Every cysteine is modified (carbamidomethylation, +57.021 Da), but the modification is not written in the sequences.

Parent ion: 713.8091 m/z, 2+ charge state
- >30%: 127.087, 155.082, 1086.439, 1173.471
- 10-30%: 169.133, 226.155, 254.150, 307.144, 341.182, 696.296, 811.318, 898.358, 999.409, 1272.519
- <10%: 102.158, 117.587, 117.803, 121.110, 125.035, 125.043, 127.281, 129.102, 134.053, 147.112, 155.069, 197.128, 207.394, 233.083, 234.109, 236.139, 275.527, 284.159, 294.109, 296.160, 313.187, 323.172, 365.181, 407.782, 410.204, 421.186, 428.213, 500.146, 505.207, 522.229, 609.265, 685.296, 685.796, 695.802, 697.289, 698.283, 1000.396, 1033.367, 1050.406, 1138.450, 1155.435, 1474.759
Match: GPVSSTSDSSTNCK, 0.99
Formula: C54H91N17O26S | Calculated mass: 1425.6042 Da | Backbone bonds with an ion: 13 of 13 | Source protein: Trinucleotide repeat-containing gene 6A protein (TNRC6A, Q8NDV7) | Location: 213-226 | Measured neutral mass: 1425.604 Da
Peak labels: 155.082 b2, 1173.471 y11, 127.087 a2, 1086.439 y10, 898.358 y8, 226.155 a3, 999.409 y9, 254.150 b3, 341.182 b4, 696.296 y6, 169.133 int(PV-28), 1272.519 y12, 811.318 y7, 307.144 y2, 129.102 y1-18, 522.229 y4, 313.187 a4, 609.265 y5, 236.139 b3-18, 323.172 b4-18, 685.796 y13^2 isotope, 284.159 int(PVS), 421.186 y3, 147.112 y1, 428.213 b5, 685.296 y13^2, 410.204 b5-18, 505.207 y4-17, 197.128 int(PV)

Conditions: The sample originates from Homo sapiens. The sample: strain: HEK293T; medium: DMEM with 10% fetal calf serum and 2 mM glutamine; method: Q Exactive, HCD, label-free. Digestion of the proteins employed trypsin. Fragmentation | HCD.